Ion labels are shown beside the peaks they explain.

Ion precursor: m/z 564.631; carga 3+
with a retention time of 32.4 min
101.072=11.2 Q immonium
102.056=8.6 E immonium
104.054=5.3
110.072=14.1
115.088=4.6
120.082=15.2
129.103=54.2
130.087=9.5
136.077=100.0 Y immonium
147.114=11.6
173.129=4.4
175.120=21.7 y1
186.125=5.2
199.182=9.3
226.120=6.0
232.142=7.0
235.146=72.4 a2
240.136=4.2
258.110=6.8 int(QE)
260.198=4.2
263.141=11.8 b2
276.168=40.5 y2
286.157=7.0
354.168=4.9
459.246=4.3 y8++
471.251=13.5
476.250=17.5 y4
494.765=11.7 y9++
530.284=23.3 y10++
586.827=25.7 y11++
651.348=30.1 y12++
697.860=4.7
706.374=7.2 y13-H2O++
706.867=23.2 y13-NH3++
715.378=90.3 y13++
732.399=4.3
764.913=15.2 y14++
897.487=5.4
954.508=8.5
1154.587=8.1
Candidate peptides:
1) YVQELAAVRADAETR 99%
Modifications: none; Intensity explained: 71%; Bonds covered: 10 of 14; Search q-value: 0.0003; Measured neutral mass: 1690.871 Da; Residues the ladder does not order: V8-D11, A12-E13

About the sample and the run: Species: Homo sapiens. The study identifies chromatin-bound proteins interacting with ARID1A, BRG1 and estrogen receptor alpha in MCF7 breast cancer cells, and with estrogen receptor alpha in ER-positive patient-derived xenografts, using RIME (rapid immunoprecipitation mass spectrometry of endogenous proteins). IgG pull-downs serve as controls, and xenograft samples were quantified by TMT-multiplexed qPLEX-RIME. Sample conditions: treatment: BRG1 immunoprecipitation; extract: chromatin-bound proteins (RIME); method: Q Exactive HF, data-dependent MS2, label-free. The digest was prepared with trypsin. MS2 fragmentation method: HCD.